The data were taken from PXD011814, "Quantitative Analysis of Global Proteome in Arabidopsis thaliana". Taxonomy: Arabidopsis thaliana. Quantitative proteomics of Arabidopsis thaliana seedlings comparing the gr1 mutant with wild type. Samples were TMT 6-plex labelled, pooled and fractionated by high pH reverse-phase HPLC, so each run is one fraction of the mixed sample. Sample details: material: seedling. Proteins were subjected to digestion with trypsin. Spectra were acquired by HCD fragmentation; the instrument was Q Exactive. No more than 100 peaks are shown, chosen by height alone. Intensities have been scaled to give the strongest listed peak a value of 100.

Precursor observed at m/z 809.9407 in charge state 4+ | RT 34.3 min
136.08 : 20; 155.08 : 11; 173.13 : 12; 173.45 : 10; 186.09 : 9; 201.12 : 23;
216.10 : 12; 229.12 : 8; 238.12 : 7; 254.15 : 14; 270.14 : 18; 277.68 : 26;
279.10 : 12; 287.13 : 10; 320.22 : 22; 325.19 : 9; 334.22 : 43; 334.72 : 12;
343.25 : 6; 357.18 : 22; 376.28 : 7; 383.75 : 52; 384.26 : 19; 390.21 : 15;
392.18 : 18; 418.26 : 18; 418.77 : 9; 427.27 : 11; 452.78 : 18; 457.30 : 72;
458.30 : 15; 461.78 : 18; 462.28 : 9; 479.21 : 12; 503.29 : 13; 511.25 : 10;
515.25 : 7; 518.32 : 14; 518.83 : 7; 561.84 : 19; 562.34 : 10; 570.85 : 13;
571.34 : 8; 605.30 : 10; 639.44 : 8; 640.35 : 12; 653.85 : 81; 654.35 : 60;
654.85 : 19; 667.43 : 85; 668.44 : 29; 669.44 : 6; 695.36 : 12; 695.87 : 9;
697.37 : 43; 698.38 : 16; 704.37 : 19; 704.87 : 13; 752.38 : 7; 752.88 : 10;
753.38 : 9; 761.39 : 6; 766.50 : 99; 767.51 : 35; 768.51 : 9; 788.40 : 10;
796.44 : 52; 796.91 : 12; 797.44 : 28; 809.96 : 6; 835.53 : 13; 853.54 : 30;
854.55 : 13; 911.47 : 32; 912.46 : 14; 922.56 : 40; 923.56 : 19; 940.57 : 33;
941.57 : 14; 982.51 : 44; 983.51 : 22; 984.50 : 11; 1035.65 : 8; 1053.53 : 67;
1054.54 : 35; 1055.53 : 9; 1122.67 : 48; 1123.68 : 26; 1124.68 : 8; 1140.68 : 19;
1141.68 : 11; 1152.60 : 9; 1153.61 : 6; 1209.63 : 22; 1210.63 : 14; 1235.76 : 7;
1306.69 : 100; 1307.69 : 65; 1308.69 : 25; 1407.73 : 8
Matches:
  [TMT6plex]-LNPLVSSLSLYDIANTPGVAADVGHINTR: 99%
Monoisotopic mass: 3235.7404 Da
Precursor mass error: -2.1 ppm
Bond coverage: 20 of 28
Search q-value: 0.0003
Measured neutral mass: 3235.734 Da
Residues whose order the peaks leave open: P3-L4, L8-S9, L10-I13, V19-A20, N27-R29
Fragment ions: y3 390.21; y4 503.29; y5 640.35; y6 697.37; y7 796.44; y8 911.47; y9 982.51; y11 1152.60; y12 1209.63; y13 1306.69; y13^2+ 653.85; y14 1407.73; y14^2+ 704.37; y15^2+ 761.39; y16^2+ 796.91; y27^4+ 695.87; b1 343.25; b2 457.30; b4 667.43; b5 766.50; b6 853.54; b7 940.57; b9 1140.68; y14-H2O^2+ 695.36; y15-H2O^2+ 752.38; y15-NH3^2+ 752.88; y16-NH3^2+ 788.40; b6-H2O 835.53; b7-H2O 922.56; b8-H2O 1035.65; b9-H2O 1122.67; b10-H2O 1235.76; a4 639.44; int. PG 155.08; int. SL-CO 173.13; int. AN 186.09; int. SL 201.12; int. NT 216.10; int. DI 229.12; int. PGV 254.15; int. YD 279.10; int. ANT 287.13; int. NPL 325.19; int. VAAD 357.18; int. LYD 392.18; int. SLYD 479.21; int. PGVAAD 511.25; imm. Y 136.08; b2 isotope 458.30; y13^2+ isotope 654.35; y13^2+ 2nd isotope 654.85; b4 isotope 668.44; b4 2nd isotope 669.44; y6 isotope 698.38; y14^2+ isotope 704.87; y15-NH3^2+ isotope 753.38; b5 isotope 767.51; b5 2nd isotope 768.51; b6 isotope 854.55; b7-H2O isotope 923.56; b7 isotope 941.57; y9 isotope 983.51; b9-H2O isotope 1123.68; b9-H2O 2nd isotope 1124.68; b9 isotope 1141.68; y11 isotope 1153.61; y12 isotope 1210.63; y13 isotope 1307.69; y13 2nd isotope 1308.69